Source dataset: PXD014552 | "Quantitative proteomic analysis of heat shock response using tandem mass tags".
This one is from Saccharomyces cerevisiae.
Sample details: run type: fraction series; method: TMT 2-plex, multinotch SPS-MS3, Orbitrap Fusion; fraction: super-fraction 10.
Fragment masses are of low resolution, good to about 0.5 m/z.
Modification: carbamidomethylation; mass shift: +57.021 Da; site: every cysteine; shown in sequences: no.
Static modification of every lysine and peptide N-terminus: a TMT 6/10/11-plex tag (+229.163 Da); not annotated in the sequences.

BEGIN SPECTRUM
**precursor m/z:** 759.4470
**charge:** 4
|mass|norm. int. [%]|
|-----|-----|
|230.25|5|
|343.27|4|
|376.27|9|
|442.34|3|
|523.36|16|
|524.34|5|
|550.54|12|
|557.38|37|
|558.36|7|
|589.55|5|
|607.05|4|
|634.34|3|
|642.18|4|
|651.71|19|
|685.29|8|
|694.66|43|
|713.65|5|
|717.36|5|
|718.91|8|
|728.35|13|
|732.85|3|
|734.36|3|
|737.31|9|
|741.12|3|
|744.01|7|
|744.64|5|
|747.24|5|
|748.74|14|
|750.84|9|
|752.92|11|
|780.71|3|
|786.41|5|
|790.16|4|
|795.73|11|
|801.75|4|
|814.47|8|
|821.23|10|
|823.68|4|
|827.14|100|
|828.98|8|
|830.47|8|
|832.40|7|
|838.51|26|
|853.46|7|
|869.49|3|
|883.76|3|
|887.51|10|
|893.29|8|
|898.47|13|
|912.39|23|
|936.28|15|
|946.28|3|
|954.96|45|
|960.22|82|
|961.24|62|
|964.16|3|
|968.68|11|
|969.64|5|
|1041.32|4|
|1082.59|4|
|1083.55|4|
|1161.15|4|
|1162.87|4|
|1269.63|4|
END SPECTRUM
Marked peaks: y1 +K (376.27), y2 +F (523.36), y5 +TTQ (853.46), y8 +WET (1269.63), y11++ +PVK (912.39), y12++ +L (968.68), y16+++ (827.14), y18+++ +VD (898.47), b1 +I (343.27), b2 +V (442.34), b3 +D (557.38), b4 +C (717.36), b5 +I (830.47), b7++ +IR (550.54), b8++ +L (607.05), b11++ +PVK (883.76), b12+++ +W (651.71), b13++ +E (1041.32), b13+++ (694.66), b14+++ +T (728.35), b16+++ +TT (795.73), b17+++ +Q (838.51), b18+++ +F (887.51), y2 isotope (524.34), b3 isotope (558.36)
Sequence: IVDCIIRLPVKWETTTQFK, probability 0.99
Modifications: only the fixed ones
Elemental formula: C132[13C]12H235N30[15N]3O35S
Protein match: Fatty acid synthase subunit beta (FAS1, P07149)
Position in protein: 479-497
Organism: Saccharomyces cerevisiae
Residues the ladder does not order: I6-R7, P9-K11